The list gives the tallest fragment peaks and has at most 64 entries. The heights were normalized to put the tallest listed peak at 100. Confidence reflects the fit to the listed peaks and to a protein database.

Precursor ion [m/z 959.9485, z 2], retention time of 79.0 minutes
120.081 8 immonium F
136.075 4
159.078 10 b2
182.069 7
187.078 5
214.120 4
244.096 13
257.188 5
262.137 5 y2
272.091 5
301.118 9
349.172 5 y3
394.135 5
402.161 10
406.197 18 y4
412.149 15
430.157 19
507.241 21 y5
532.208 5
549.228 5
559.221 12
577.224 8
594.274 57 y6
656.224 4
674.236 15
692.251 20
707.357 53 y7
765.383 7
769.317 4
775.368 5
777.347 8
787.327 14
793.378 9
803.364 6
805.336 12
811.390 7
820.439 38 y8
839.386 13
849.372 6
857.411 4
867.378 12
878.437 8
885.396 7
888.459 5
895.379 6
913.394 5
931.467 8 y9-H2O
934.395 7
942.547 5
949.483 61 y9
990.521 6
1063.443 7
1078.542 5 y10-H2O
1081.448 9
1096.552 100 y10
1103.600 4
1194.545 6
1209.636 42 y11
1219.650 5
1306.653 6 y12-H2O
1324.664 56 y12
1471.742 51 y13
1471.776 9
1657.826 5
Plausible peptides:
- TGCGEFDLFEILSTGSDK, probability 90%
Elemental formula: C83H127N19O31S
Calculated monoisotopic mass: 1917.8666 Da
Intensity explained: 59%
Order taken from the database: T1-G2, C3-E5, D17-K18

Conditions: enzyme=trypsin.